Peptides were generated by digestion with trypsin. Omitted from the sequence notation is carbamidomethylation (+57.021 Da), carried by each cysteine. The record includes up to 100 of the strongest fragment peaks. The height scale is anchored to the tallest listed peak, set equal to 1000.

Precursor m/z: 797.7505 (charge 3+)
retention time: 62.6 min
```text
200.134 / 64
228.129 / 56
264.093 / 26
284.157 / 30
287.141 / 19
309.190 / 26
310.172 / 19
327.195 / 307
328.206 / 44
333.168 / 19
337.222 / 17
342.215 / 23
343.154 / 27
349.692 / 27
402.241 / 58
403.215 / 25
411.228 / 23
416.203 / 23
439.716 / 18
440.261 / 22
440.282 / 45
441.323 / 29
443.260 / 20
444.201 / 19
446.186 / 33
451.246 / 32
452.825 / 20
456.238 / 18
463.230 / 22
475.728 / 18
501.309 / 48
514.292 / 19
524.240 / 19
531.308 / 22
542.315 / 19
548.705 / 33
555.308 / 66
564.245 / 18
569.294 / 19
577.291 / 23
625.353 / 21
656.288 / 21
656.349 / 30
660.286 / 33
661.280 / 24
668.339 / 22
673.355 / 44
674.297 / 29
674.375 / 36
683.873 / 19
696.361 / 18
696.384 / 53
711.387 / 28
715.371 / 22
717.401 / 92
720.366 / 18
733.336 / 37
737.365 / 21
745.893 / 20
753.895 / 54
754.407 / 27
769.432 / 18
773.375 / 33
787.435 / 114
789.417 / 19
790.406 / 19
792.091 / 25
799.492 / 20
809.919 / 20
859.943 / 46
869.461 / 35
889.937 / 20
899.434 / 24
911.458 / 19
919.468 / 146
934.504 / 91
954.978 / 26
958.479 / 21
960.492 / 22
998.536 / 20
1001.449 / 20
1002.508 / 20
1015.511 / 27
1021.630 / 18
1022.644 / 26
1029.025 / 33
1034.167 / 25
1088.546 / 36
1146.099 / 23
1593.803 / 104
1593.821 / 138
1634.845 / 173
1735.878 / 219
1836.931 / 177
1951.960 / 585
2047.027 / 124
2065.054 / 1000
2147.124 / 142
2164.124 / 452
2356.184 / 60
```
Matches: {"NLVLDTTGADVKETFANTVQVR": "99%"}
Mods: none | Calculated monoisotopic mass: 2390.2442 Da | Matched intensity: 65% | Backbone bonds with an ion: 13 of 21 | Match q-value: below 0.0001 | Stretches of unproven order: N1-L2, V11-T14, A16-T18, Q20-R22
Marked peaks: 402.241: y3; 501.309: y4; 787.435: y7; 934.504: y8; 696.384: y12^2; 753.895: y13^2; 789.417: y14^2; 1634.845: y15; 1735.878: y16; 1836.931: y17; 1951.960: y18; 2065.054: y19; 2164.124: y20; 228.129: b2; 327.195: b3; 440.282: b4; 555.308: b5; 656.349: b6; 349.692: y6-H2O^2; 769.432: y7-H2O; 859.943: y16-NH3^2; 2047.027: y19-H2O; 2147.124: y20-NH3; 309.190: b3-H2O; 310.172: b3-NH3; 720.366: b14-H2O^2; 200.134: a2; 792.091: precursor-NH3^3